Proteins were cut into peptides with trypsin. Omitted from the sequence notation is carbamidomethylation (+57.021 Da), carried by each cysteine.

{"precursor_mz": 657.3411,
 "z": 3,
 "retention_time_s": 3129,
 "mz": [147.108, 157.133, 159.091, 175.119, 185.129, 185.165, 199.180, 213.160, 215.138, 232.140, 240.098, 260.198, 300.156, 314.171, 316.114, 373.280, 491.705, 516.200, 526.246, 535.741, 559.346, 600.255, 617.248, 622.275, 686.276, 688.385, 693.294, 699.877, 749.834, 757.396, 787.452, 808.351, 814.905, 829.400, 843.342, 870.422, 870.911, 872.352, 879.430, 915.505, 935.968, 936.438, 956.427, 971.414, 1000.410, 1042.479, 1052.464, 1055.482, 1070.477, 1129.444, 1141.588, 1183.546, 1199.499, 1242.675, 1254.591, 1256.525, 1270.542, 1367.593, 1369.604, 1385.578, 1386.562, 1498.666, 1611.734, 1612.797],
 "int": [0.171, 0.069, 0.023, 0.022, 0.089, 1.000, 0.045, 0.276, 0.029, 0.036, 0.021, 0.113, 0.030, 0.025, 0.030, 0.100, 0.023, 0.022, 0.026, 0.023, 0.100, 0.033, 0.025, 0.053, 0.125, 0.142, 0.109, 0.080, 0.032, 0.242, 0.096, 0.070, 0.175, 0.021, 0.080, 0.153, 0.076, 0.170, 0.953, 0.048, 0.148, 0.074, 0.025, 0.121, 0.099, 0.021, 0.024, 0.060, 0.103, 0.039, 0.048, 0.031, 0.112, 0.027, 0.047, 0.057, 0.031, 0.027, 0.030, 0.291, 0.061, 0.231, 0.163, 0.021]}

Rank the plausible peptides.
VIEDDRTPEQVEADLIK
Confidence in the match: 0.99

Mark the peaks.
185.165 (a2) | 213.160 (b2) | 260.198 (y2) | 300.156 (internal-VEA) | 316.114 (internal-EAD) | 373.280 (y3) | 516.200 (internal-EDDR) | 559.346 (y5) | 688.385 (y6) | 699.877 (y12++) | 757.396 (y13++) | 787.452 (y7) | 814.905 (y14++) | 829.400 (b7) | 870.422 (y15-H2O++) | 870.911 (y15-NH3++) | 879.430 (y15++) | 915.505 (y8) | 935.968 (y16++) | 1055.482 (b9) | 1141.588 (y10) | 1183.546 (b10) | 1242.675 (y11)

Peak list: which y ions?
y2, y3, y5, y6, y7, y8, y10, y11, y12, y13, y14, y15 and y16.

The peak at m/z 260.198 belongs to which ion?
m/z 260.198 = y2; the last 2 residues (IK), charge 1+.